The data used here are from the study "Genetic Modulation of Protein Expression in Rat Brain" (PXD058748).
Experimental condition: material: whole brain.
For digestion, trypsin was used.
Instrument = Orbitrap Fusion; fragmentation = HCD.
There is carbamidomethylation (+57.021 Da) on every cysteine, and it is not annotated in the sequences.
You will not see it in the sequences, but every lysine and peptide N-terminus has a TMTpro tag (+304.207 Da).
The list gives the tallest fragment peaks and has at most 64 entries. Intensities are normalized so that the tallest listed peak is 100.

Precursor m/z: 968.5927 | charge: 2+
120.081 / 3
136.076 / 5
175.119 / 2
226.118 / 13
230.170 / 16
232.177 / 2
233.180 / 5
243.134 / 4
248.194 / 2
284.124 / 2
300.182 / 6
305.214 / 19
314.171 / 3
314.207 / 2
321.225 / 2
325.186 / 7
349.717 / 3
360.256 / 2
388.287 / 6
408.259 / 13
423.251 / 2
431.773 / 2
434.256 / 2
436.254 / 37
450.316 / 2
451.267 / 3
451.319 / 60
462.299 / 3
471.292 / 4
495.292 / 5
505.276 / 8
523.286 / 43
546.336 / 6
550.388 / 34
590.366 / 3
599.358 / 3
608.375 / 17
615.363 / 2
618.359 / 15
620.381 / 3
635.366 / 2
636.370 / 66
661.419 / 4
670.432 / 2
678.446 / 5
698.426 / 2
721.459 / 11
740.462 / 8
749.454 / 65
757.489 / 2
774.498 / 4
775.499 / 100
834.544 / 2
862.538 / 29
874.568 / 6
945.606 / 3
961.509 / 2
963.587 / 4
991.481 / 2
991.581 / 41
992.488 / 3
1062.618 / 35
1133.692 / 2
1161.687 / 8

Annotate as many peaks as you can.
y4	775.50
b3	636.37
b4	749.45
y1	451.32
b2	523.29
b6	991.58
b1	436.25
b7	1062.62
y2	550.39
b5	862.54
tag ion	305.21
a3	608.38
b3-H2O	618.36
a1	408.26
internal PQ	226.12
a4	721.46
b2-H2O	505.28
b8	1161.69
internal VPQ	325.19
y5	874.57
a2	495.29
y3	678.45
internal LE	243.13
y3-NH3	661.42
a6	963.59
internal LEA	314.17
y6	945.61
a8	1133.69
y4-H2O	757.49
a5	834.54
internal SLI	314.21

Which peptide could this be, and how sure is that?
MSLILEAVPQVK
Confidence in the match: 99%

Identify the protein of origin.
GMP reductase 1 (Gmpr, Q9Z244), residues 113 to 124.

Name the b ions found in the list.
b1, b2, b3, b4, b5, b6, b7 and b8.

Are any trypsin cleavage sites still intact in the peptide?
None were missed.

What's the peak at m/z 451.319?
The ion y1 gives the peak at m/z 451.319; it corresponds to the last residue (K), charge 1+.